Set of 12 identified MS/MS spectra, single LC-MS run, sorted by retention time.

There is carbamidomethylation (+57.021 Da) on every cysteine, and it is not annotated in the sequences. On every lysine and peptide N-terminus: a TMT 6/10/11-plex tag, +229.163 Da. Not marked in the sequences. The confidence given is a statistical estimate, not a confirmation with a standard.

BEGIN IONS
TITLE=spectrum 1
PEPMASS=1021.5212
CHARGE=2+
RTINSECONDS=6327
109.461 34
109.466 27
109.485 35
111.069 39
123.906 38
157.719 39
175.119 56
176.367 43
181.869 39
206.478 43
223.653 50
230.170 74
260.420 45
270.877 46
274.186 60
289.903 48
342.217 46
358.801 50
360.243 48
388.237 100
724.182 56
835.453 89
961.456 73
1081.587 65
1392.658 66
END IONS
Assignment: ASVYGQFVAGETAEEVR, probability 0.90
Protein: Proline dehydrogenase (PRODH2, A0ABI7WY15); Location: 79-95; Stretches of unproven order: A1-S2, V3-Y4, G5-Q6, F7-V8, A9-E15
Matched peaks:
175.119,y1
230.170,whole tag
274.186,y2
360.243,a2
388.237,b2
835.453,b6
961.456,y9
1081.587,b8
1392.658,y13

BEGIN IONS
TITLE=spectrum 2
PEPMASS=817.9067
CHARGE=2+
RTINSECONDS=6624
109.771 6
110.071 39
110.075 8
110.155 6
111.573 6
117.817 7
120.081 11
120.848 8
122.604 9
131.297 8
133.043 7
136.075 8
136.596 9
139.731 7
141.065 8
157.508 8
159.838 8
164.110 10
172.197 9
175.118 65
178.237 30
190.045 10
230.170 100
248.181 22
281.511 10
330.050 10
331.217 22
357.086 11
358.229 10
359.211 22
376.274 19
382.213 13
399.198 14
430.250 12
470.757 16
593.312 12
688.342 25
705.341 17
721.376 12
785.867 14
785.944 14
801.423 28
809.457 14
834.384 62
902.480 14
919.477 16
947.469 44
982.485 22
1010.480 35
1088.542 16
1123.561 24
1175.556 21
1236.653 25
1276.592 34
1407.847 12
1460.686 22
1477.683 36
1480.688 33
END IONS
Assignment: EGMGTELPMIGDR, probability 0.99
Protein: peptidylprolyl isomerase (FKBP4, A0ABI7Z705); Location: 40-52; Stretches of unproven order: G2-M3, G4-T5, P8-M9, I10-D12
Matched peaks:
175.118,y1
230.170,whole tag
331.217,a1
359.211,b1
399.198,int PMIG
688.342,y6
705.341,b5
801.423,y7
834.384,b6
919.477,a7
947.469,b7
1088.542,y10
1175.556,b9
1276.592,y12
1460.686,b12

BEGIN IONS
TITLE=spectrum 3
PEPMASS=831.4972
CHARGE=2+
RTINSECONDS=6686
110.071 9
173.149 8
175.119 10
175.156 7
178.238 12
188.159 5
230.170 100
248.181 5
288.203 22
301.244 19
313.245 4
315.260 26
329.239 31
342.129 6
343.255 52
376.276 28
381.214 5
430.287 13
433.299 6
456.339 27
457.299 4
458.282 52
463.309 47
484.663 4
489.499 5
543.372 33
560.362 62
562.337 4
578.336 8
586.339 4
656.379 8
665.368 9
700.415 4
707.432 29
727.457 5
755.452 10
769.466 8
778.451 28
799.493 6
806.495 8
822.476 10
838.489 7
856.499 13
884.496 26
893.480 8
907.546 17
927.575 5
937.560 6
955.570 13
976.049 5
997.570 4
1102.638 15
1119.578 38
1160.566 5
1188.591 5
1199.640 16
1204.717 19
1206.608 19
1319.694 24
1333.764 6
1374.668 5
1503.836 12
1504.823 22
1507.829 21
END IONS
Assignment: VEPTVTVFPSK, probability 0.99
Stretches of unproven order: P3-T4
Matched peaks:
230.170,whole tag
301.244,a1
329.239,b1
376.276,y1
430.287,a2
458.282,b2
463.309,y2
560.362,y3
656.379,b4
707.432,y4
727.457,a5
755.452,b5
806.495,y5
838.489,b6-18
856.499,b6
907.546,y6
927.575,a7
937.560,b7-18
955.570,b7
1102.638,b8
1204.717,y9
1333.764,y10

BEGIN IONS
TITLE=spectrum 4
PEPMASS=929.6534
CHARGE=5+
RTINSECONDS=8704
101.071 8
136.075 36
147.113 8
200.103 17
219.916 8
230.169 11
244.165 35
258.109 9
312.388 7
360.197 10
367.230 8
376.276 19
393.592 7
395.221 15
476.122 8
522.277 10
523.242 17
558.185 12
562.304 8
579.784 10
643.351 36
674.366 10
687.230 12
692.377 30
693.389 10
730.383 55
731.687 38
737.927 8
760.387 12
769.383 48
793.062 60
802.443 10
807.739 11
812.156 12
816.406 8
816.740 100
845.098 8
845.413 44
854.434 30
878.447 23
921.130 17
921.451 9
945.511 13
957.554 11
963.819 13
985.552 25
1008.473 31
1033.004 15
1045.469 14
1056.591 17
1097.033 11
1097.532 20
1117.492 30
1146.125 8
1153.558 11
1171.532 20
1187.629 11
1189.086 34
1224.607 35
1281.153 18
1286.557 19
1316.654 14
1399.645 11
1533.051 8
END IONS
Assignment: HEAFESDLAAHQDRVEQIAAIAQELNELDYYDSPSVNAR, probability 0.99
Protein: Actinin alpha 1 (ACTN1, A0ABI8ADT8); Location: 446-484; Stretches of unproven order: E2-D7, A9-E16, Q23-E24, L25-E27, P34-V36, N37-R39
Matched peaks:
101.071,imm Q
136.075,imm Y
200.103,int AQ
230.169,whole tag
258.109,int EQ
360.197,y3
367.230,b1
523.242,b7(2+)
579.784,b8(2+)
643.351,y6
730.383,y7
731.687,b17(3+)
769.383,b18(3+)
793.062,b19(3+)
816.740,b20(3+)
845.413,y8
854.434,b21(3+)
963.819,b24(3+)
1008.473,y9
1033.004,b16(2+)
1045.469,b7
1097.033,b17(2+)
1097.532,b17(2+) isotope
1153.558,b18(2+)
1171.532,y10
1189.086,b19(2+)
1224.607,b20(2+)
1281.153,b21(2+)
1286.557,y11
1316.654,b22(2+)
1399.645,y12

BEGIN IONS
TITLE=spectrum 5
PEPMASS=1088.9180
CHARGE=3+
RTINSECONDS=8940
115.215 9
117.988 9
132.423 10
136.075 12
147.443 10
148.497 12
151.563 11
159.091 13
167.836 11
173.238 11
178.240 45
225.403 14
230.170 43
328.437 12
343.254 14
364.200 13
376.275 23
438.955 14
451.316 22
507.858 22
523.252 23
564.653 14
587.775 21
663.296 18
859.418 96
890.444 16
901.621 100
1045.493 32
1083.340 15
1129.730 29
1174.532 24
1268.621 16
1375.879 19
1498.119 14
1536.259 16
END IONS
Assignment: CGESPVWEEASDSLLFVDIPAKK, probability 0.90
Protein: Regucalcin (RGN, A0ABI7W8U4); Location: 102-124; Stretches of unproven order: C1-S4, P5-V6, E9-L15, F16-V17, P20-K22
Matched peaks:
159.091,imm W
230.170,whole tag
376.275,y1
451.316,y4(2+)
507.858,y5(2+)
663.296,b4
859.418,b6
901.621,y4
1045.493,b7
1129.730,y6
1174.532,b8
1375.879,y8

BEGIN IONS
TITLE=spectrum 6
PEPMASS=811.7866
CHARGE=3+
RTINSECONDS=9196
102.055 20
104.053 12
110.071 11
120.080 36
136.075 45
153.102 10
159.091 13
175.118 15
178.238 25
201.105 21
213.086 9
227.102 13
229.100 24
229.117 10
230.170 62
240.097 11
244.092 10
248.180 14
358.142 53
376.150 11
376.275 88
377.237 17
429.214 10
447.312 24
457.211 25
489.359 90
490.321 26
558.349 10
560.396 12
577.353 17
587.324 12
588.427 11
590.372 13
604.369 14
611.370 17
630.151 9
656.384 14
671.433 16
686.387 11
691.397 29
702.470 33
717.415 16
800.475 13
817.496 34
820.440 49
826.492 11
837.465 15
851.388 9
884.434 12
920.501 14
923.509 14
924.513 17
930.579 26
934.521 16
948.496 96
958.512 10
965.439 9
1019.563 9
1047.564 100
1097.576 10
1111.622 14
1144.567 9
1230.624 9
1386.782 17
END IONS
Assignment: FISNEQVPMEVIDNVIK, probability 0.99
Protein: Iodotyrosine deiodinase 1 (IYD, A0ABI7XED0); Location: 105-121; Stretches of unproven order: P8-V11
Matched peaks:
102.055,imm E
104.053,imm M
120.080,imm F
201.105,int PM-28
229.100,int PM
229.117,int EV
230.170,whole tag
244.092,int NE
358.142,int PME
376.275,y1
377.237,b1
457.211,int VPME
489.359,y2
490.321,b2
577.353,b3
588.427,y3
691.397,b4
702.470,y4
800.475,y5-17
817.496,y5
820.440,b5
920.501,a6
930.579,y6
948.496,b6
1019.563,a7
1047.564,b7
1386.782,y10

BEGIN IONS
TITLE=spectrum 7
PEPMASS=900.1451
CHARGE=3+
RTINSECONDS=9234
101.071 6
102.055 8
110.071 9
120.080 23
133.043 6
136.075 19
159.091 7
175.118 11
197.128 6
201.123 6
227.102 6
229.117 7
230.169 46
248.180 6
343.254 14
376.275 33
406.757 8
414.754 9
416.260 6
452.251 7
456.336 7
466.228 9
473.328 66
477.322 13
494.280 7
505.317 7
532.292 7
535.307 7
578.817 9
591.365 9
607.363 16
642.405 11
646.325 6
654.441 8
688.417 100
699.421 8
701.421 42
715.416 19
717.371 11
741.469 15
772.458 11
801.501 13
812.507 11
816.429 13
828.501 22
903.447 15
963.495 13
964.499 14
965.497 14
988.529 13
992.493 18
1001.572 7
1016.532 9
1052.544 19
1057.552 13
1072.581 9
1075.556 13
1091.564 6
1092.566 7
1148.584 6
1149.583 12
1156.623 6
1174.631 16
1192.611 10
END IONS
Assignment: LDSLGLCSVSCSLEFIPNTK, probability 0.99
Protein: Translational activator of cytochrome c oxidase I (TACO1, A0ABI7X8F8); Location: 246-265; Stretches of unproven order: D2-G5, S10-F15
Matched peaks:
102.055,imm E
120.080,imm F
133.043,imm C(cam)
230.169,whole tag
343.254,b1
376.275,y1
477.322,y2
591.365,y3
688.417,y4
715.416,b5
801.501,y5
828.501,b6
988.529,b7
1057.552,b8-18
1075.556,b8
1156.623,b9-18
1174.631,b9

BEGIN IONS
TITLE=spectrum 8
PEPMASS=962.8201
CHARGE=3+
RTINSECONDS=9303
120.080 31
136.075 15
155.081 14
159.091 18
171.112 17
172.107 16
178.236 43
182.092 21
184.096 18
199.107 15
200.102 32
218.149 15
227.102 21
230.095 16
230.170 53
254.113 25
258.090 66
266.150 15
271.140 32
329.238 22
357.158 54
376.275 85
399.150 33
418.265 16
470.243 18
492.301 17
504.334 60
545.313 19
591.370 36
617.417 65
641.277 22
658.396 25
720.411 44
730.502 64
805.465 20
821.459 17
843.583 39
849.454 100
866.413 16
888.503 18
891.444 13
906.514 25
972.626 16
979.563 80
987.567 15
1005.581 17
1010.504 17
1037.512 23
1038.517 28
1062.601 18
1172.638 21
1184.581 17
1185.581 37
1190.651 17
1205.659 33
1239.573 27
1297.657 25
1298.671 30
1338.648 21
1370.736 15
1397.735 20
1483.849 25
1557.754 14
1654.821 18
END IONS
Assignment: SLDIFTVGGSGDGLVTNSAWETFQR, probability 0.90
Protein: Laminin subunit beta 1 (LAMB1, A0ABI7X5Y1); Location: 712-736; Stretches of unproven order: S1-D3, G9-L14, T16-A19, W20-R25
Matched peaks:
120.080,imm F
159.091,imm W
230.170,whole tag
545.313,b3
658.396,b4
805.465,b5
866.413,y6
888.503,b6-18
906.514,b6
987.567,b7-18
1005.581,b7
1062.601,b8
1239.573,y10
1338.648,y11

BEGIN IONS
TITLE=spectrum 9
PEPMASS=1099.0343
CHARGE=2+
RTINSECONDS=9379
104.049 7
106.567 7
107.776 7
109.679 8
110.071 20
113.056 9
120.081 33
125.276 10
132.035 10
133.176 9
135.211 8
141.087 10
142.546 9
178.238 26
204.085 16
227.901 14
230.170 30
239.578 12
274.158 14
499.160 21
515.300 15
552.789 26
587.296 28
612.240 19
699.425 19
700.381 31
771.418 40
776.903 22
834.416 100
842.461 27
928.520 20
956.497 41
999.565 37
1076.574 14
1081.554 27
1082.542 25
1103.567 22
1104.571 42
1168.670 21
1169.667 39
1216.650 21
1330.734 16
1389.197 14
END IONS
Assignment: NENLAANFLLSQNFEDE, probability 0.90
Protein: UV excision repair protein RAD23 (RAD23A, A0ABI8ARV7); Location: 337-353; Stretches of unproven order: N1-N3, L10-E17
Matched peaks:
120.081,imm F
230.170,whole tag
587.296,b3
700.381,b4
771.418,b5
842.461,b6
956.497,b7
1103.567,b8
1216.650,b9

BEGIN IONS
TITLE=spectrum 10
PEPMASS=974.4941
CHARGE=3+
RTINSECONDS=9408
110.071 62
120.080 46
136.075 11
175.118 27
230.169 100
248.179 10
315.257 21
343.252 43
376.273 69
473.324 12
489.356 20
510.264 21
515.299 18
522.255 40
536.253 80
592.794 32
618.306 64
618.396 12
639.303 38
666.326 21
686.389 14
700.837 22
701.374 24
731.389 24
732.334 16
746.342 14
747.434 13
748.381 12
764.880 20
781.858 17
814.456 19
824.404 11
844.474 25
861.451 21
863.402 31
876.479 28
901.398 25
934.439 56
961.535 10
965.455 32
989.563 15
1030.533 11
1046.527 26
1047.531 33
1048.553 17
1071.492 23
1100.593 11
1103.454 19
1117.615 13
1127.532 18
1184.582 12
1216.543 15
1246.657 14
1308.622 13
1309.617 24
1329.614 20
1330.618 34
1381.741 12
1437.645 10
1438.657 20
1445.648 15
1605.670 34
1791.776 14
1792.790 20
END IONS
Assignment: FQQDDAHIFCAIEQIEEEIK, probability 0.99
Protein: threonine--tRNA ligase (TARS1, A0ABI7Z6J8); Location: 458-477; Stretches of unproven order: F1-D4
Matched peaks:
110.071,imm H
120.080,imm F
230.169,whole tag
376.273,y1
489.356,y2
536.253,b7(2+)
592.794,b8(2+)
618.396,y3
666.326,b9(2+)
746.342,b10(2+)
747.434,y4
748.381,b4
781.858,b11(2+)
863.402,b5
876.479,y5
934.439,b6
989.563,y6
1071.492,b7
1100.593,y7-17
1117.615,y7
1184.582,b8
1246.657,y8

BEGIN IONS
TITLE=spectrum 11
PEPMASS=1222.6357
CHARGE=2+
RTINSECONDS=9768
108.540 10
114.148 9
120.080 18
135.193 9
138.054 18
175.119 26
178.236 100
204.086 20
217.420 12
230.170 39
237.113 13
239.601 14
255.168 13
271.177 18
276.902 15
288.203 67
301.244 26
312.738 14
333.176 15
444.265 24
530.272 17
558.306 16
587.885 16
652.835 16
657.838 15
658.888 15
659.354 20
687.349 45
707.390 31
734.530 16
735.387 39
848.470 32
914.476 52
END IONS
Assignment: VDNELNPVWNEILEFDLR, probability 0.90
Protein: C2 domain-containing protein (MYOF, A0ABI7XJ63); Location: 38-55; Stretches of unproven order: V1-D2, L5-N6, P7-D16
Matched peaks:
120.080,imm F
175.119,y1
230.170,whole tag
271.177,y2-17
288.203,y2
301.244,a1
444.265,b2
558.306,b3
659.354,a4
687.349,b4
914.476,b6

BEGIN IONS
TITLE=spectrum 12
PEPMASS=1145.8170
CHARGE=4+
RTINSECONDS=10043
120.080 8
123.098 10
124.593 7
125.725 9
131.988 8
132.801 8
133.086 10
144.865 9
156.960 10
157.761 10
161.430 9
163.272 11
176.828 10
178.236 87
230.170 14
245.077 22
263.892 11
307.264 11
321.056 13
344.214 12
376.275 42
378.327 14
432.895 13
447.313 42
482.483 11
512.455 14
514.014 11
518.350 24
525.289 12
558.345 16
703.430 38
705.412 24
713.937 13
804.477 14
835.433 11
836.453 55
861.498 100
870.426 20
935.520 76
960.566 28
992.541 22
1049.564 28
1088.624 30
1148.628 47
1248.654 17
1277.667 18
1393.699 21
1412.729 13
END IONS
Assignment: NLTFMVGGVEDEFAAAQELLGCMGSNVVYCGAVGTGQAAK, probability 0.90
Protein: 3-hydroxyisobutyrate dehydrogenase (HIBADH, A0ABI7XB76); Location: 170-209; Stretches of unproven order: L2-T3, D11-Y29, G31-A32, G36-Q37
Matched peaks:
120.080,imm F
230.170,whole tag
245.077,int ED
344.214,b1
376.275,y1
447.313,y2
518.350,y3
558.345,b3
703.430,y5
705.412,b4
804.477,y6
836.453,b5
861.498,y7
935.520,b6
960.566,y8
992.541,b7
1049.564,b8
1088.624,y10
1148.628,b9
1248.654,y11
1277.667,b10
1393.699,y12-18

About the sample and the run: The analysed material came from Felis catus. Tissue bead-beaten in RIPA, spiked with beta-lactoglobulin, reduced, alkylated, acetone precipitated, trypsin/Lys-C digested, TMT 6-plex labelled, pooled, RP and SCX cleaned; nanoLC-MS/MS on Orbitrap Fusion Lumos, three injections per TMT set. Recorded for this sample: material: kidney cortex. Digestion of the proteins employed trypsin. Data were collected on Orbitrap Fusion Lumos.